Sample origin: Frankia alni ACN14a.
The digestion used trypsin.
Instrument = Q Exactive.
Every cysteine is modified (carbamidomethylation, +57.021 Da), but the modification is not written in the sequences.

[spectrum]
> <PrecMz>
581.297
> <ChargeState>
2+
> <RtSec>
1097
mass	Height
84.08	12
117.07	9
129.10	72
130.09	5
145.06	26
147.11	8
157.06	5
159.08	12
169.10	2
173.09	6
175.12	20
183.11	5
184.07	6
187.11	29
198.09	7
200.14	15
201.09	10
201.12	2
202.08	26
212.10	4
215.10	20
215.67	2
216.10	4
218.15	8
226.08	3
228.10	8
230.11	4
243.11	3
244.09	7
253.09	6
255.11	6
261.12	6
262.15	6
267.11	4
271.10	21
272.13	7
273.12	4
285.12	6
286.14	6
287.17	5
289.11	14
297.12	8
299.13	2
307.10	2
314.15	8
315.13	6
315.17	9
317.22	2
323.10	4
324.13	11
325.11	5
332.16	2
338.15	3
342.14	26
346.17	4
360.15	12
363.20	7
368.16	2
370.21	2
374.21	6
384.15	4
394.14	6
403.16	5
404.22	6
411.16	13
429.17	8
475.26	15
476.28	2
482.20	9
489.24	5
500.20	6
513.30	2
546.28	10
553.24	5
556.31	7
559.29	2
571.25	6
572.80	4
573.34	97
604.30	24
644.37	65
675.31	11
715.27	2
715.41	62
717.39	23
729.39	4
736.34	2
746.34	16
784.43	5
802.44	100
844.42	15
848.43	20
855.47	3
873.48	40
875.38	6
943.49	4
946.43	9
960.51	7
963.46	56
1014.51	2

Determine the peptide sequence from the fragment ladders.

Precursor record: m/z 581.297 | charge 2+ | neutral mass 1160.579 Da.

y ladder (C-terminus first), start = water + proton (19.018):
y1 175.12: +156.10 = R
y2 262.15: +87.03 = S
y3 363.20: +101.05 = T
y4 476.28: +113.08 = L/I
y5 573.34: +97.06 = P
y6 644.37: +71.03 = A
y7 715.41: +71.04 = A
y8 802.44: +87.03 = S
y9 873.48: +71.04 = A
y10 960.51: +87.03 = S
Step from the final y ion to the whole peptide (MH+): 201.08 = a gap that fits N + S (order open)

b series (read from the N-terminus; start 1.007, a proton):
b2 145.06: +144.05 = a gap that fits G + S (order open)
b3 202.08: +57.02 = G
b4 289.11: +87.03 = S
b5 360.15: +71.04 = A

Result: [gap 144.05]GSASAAPLTSR, incomplete where a mass is shown. Leu and Ile weigh the same, so both are written L.

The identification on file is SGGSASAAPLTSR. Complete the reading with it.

The gap of 144.05 is SG, calculated 144.053.
The whole peptide comes to 1160.579 Da, against 1160.579 measured.

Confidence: high, 99%
Fragment assignments:
mz,ion
117.07,a2
145.06,b2
159.08,internal SA
169.10,internal AP
175.12,y1
184.07,b3-H2O
198.09,internal GSA-H2O
202.08,b3
212.10,internal ASA-H2O
216.10,internal GSA
230.11,internal ASA
261.12,a4
262.15,y2
271.10,b4-H2O
273.12,internal GGSA
289.11,b4
332.16,a5
342.14,b5-H2O
346.17,y3-NH3
360.15,b5
363.20,y3
429.17,b6-H2O
476.28,y4
556.31,y5-NH3
571.25,b8-H2O
573.34,y5
644.37,y6
715.41,y7
784.43,y8-H2O
802.44,y8
855.47,y9-H2O
873.48,y9
943.49,y10-NH3
960.51,y10
Apparently also in the isolation window: AKDMLEAGATR, charge 2, m/z 581.80; its peaks: b2 200.14, b3 315.17, y4 404.22, y5 475.26, b5 559.29, y6 604.30, y7 717.39, y8 848.43, y9 963.46